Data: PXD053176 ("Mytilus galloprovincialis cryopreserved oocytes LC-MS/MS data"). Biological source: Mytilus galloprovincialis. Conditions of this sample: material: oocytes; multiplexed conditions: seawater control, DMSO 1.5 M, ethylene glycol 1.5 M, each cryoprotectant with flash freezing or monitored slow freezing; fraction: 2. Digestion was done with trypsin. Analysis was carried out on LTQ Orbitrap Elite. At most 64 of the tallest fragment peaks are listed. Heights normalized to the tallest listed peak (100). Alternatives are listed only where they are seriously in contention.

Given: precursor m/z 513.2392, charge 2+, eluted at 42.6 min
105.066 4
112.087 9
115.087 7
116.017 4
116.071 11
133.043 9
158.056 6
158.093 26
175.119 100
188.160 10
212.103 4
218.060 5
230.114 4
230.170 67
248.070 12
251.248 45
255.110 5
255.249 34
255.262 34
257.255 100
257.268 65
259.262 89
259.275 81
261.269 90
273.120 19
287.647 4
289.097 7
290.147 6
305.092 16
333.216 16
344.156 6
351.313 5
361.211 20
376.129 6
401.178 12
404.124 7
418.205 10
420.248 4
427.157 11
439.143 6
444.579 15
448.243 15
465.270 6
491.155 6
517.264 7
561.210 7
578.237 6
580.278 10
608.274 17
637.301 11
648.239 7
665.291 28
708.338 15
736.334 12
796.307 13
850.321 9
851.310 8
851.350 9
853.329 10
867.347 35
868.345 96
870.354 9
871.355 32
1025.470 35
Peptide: [TMT6plex]-MSC[Carbamidomethyl]GADR
Conf.: 99%
Molecular formula: C36[13C]4H69N12[15N]O14S2; Error: +0.5 ppm; Explained intensity: 36%; Bonds covered: 6 of 6; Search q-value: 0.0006; Protein's organism: Mytilus galloprovincialis
Fragment matches: 175.12 y1 | 230.17 tag ion | 1025.47 precursor | 665.29 b4 | 158.09 y1-NH3 | 361.21 b1 | 273.12 y2-NH3 | 608.27 b3 | 333.22 a1 | 305.09 int SC[Carbamidomethyl]G | 708.34 a5 | 448.24 b2 | 736.33 b5 | 401.18 y4-NH3 | 637.30 a4 | 580.28 a3 | 418.21 y4 | 112.09 immonium R-NH3 | 133.04 immonium C(cam) | 289.10 int C[Carbamidomethyl]GA | 648.24 y6-NH3 | 561.21 y5-NH3 | 404.12 int C[Carbamidomethyl]GAD | 344.16 y3-NH3 | 578.24 y5 | 376.13 int SC[Carbamidomethyl]GA | 290.15 y2 | 420.25 a2